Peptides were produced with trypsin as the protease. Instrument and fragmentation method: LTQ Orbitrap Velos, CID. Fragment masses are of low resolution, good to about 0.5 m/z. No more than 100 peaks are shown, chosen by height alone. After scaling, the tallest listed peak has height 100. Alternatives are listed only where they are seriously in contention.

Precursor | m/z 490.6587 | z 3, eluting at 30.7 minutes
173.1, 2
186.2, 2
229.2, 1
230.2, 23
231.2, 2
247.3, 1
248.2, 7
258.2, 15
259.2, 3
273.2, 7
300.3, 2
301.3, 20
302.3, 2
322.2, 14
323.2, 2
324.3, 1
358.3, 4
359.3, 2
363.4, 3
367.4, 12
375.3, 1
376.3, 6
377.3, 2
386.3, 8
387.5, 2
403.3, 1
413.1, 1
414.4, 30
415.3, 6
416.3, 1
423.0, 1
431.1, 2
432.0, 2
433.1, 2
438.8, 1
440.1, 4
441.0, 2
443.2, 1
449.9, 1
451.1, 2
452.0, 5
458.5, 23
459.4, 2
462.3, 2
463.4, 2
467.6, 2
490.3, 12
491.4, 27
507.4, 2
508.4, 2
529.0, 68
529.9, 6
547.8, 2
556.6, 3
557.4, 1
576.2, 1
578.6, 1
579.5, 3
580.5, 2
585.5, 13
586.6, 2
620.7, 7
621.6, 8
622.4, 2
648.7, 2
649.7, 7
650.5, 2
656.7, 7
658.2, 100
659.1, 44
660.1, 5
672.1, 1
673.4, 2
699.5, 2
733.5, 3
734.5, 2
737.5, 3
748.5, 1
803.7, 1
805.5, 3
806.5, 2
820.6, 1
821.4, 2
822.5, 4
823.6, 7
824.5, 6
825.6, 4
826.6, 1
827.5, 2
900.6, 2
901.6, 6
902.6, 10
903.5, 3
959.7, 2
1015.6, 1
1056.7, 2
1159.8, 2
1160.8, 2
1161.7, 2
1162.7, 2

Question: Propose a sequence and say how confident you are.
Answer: [+229.1629]-ALPPEK[+229.1629]K[+229.1629]
How sure: highly likely, 85%

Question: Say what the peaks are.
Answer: 376.3 (y1), 733.5 (y2), 367.4 (y2^2+), 959.7 (y4), 1056.7 (y5), 529.0 (y5^2+), 585.5 (y6^2+), 301.3 (b1), 414.4 (b2), 737.5 (b5), 273.2 (a1), 386.3 (a2), 415.3 (b2 M+1), 734.5 (y2 M+1)

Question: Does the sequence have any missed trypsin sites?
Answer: 1 missed: after K6.

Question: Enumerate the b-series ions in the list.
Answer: b1, b2 and b5.

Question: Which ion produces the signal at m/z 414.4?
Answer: It is b2 at m/z 414.4: the first 2 residues (AL), charge 1+.

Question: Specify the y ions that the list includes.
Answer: y1, y2, y4, y5 and y6.